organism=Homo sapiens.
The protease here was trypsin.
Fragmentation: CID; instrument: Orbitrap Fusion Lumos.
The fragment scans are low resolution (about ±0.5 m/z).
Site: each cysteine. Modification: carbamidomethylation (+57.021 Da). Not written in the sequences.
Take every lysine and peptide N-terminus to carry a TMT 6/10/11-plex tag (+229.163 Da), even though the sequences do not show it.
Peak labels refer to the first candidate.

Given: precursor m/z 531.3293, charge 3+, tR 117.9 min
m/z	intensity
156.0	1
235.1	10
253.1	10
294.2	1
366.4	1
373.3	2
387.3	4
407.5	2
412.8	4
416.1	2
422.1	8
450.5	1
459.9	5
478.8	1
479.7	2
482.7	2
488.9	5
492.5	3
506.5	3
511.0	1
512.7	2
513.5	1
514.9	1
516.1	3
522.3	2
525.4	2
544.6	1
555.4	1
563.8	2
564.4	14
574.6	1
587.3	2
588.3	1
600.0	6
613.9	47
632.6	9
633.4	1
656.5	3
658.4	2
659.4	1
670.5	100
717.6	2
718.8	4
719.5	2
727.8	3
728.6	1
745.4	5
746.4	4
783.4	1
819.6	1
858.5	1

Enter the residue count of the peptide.
It has 10 residues.

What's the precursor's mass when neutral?
Evaluating 3 × (m/z − 1.00728) gives 1590.966 Da.

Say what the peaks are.
y_2-H2O 235.1, y_2 253.1, b_2 2+ 387.3, b_4 2+ 492.5, y_5 522.3, b_6 2+ 564.4, b_1 587.3, b_7 2+ 613.9, b_8 2+ 670.5, b_9 2+ 718.8, a_2 745.4

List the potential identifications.
KWPISGVLPH
Confidence: 99%

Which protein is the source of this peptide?
GDH/6PGL endoplasmic bifunctional protein (H6PD, O95479), residues 767 to 776.